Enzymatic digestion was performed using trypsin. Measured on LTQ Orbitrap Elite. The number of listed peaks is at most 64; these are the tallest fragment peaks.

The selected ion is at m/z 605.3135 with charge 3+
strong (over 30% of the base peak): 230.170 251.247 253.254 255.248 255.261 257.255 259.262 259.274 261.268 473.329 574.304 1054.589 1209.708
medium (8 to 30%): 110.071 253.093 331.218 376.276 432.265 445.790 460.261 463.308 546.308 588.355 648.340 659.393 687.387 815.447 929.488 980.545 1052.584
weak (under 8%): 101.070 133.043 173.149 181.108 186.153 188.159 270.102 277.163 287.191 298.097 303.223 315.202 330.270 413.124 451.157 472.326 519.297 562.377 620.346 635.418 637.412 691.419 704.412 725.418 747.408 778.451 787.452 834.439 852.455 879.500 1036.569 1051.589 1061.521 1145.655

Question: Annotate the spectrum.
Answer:
101.070	imm. Q
110.071	imm. H
133.043	imm. C(cam)
230.170	tag ion
303.223	a1
331.218	b1
376.276	y1
413.124	internal C(cam)HD
432.265	a2
460.261	b2
473.329	y2
546.308	a3
574.304	b3
588.355	y3
659.393	a4
687.387	b4
725.418	y4
787.452	a5
815.447	b5
929.488	b6

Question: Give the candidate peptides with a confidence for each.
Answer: (tmt)-TENIQNC(cam)HDPK(tmt) (almost certain, 99%)

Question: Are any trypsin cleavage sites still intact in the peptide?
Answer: Missed sites: 0.

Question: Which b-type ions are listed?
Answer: b1, b2, b3, b4, b5 and b6.

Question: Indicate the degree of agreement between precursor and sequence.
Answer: Taking 605.3138 as the calculated m/z, the error equals -0.4 ppm.

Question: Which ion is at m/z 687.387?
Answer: m/z 687.387 is labelled b4, which refers to the first 4 residues (TENI), charge 1+.